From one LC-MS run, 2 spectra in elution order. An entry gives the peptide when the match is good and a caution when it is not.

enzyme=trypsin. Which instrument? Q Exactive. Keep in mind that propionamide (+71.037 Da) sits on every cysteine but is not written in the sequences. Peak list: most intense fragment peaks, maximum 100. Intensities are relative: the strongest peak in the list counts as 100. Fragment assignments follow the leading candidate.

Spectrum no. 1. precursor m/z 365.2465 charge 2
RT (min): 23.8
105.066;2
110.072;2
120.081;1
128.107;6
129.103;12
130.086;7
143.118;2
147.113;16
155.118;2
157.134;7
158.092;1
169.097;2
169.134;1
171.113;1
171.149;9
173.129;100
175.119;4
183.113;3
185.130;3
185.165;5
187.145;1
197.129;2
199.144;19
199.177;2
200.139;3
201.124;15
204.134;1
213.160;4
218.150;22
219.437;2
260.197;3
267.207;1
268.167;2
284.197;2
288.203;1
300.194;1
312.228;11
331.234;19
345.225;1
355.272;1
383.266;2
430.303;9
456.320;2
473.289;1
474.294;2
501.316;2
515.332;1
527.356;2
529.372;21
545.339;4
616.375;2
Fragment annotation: 129.103 is y(1)-H2O; 130.086 is y(1)-NH3; 147.113 is y(1); 157.134 is int LA-CO; 171.149 is int VV-CO; 173.129 is a(2); 183.113 is b(2)-H2O; 185.130 is int LA; 185.165 is int IV-CO; 199.144 is int VV; 200.139 is y(2)-H2O; 201.124 is b(2); 213.160 is int IV; 218.150 is y(2); 284.197 is int VLA; 300.194 is b(3); 312.228 is int IVV; 331.234 is y(3); 383.266 is int VVLA; 430.303 is y(4); 529.372 is y(5)
Peptide call: SIVVLAK
Est. probability: 0.85
Close rivals: nothing close
Theoretical neutral mass: 728.4796 Da
Bonds covered: 5 of 6

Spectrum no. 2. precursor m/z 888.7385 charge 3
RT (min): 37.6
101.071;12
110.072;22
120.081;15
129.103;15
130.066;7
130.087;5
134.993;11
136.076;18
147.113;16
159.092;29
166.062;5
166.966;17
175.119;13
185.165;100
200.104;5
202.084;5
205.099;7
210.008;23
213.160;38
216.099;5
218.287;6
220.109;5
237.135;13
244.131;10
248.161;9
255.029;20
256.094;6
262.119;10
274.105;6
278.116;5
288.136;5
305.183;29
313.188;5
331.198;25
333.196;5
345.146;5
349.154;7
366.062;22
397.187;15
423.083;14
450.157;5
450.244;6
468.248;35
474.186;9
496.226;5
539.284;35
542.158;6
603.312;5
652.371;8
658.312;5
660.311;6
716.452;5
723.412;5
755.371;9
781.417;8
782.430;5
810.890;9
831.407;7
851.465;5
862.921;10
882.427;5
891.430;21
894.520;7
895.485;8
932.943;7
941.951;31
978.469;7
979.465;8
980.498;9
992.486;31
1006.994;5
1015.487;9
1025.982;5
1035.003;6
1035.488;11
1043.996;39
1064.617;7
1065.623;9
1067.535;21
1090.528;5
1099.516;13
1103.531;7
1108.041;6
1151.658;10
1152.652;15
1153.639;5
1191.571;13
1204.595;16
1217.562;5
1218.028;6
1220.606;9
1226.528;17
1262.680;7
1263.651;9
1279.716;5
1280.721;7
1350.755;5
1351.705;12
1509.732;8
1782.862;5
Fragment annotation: nothing assigned
Peptide call: no peptide assigned